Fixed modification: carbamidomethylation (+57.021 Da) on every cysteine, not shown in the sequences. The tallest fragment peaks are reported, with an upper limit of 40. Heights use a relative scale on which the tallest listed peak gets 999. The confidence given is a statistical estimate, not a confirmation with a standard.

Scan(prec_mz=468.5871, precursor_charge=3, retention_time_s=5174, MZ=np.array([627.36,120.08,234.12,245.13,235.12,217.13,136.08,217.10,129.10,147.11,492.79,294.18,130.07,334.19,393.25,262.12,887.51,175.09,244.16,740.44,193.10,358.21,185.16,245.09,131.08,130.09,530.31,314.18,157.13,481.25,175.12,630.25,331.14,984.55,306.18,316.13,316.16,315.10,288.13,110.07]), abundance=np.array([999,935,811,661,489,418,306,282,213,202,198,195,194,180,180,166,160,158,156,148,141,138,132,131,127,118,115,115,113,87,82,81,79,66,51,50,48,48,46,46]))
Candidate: NFSAPFIPHVFK
Conf.: 0.99
Modified residues: none
Chemical formula: C70H98N16O15
Calculated mass: 1402.7398 Da
Taxon: Saccharomyces cerevisiae
Neutral mass: 1402.739 Da
Annotated peaks: {"147.11": "y1 +K", "294.18": "y2 +F", "393.25": "y3 +V", "530.31": "y4 +H", "627.36": "y5 +P", "314.18": "y5^2+", "740.44": "y6 +I", "887.51": "y7 +F", "984.55": "y8 +P", "492.79": "y8^2+", "262.12": "b2 +NF", "129.10": "y1-18", "130.09": "y1-17", "245.09": "b2-17", "331.14": "b3-18", "234.12": "a2", "217.13": "PF-28 internal", "235.12": "PH internal", "245.13": "PF internal", "316.16": "APF internal", "334.19": "PHV internal", "358.21": "PFI internal", "481.25": "PHVF internal", "110.07": "Imm-H", "120.08": "Imm-F"}

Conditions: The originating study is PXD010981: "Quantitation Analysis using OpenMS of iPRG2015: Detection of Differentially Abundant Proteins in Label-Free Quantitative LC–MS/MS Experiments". Sample: Saccharomyces cerevisiae. Benchmark study testing how statistical analysis affects the detection of differentially abundant proteins in label-free LC-MS/MS. Four samples with a constant yeast tryptic digest background were spiked with six proteins at different known amounts, and each sample was analysed in three acquisitions. This project holds the OpenMS analysis exported to mzTab. Experimental condition: strain: S288c (ATCC 204508); material: tryptic digest of whole cells with spiked-in protein digests; spike-in mixture: sample 1. The proteins had been digested by trypsin. MS instrument: Q Exactive | fragmentation: HCD.